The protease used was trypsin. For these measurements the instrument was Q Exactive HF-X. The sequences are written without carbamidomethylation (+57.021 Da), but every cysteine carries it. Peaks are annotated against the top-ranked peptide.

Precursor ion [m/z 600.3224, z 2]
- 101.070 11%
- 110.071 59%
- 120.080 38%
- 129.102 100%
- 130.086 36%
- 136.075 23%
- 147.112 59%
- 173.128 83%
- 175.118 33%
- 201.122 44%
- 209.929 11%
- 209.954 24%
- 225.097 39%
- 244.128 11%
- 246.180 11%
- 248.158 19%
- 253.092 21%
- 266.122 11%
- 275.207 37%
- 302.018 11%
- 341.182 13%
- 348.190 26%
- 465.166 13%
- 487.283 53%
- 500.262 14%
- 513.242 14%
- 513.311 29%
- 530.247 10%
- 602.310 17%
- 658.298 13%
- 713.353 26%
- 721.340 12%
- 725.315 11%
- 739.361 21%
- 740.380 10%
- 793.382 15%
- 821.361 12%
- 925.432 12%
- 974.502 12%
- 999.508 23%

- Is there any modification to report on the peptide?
  None to report.

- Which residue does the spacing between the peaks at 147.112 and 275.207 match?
  The separation is 128.095, consistent with lysine (K) at residue mass 128.095.

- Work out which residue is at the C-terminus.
  That is lysine (K).

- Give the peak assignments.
  y1 147.11, y2 275.21, y4 487.28, y5 602.31, y6 739.36, y8 999.51, y8^2 500.26, b2 201.12, b3 348.19, b6 713.35, b8 925.43, y1-H2O 129.10, y1-NH3 130.09, a2 173.13, internal HD-CO 225.10, internal DK 244.13, internal HD 253.09, internal PDK 341.18, internal HDPD 465.17, internal FLHD 513.24, imm H 110.07, imm F 120.08

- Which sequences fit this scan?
  TVFLHDPDKK
Certainty: high, 99%

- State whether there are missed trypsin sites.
  Missed sites: 1, after K9.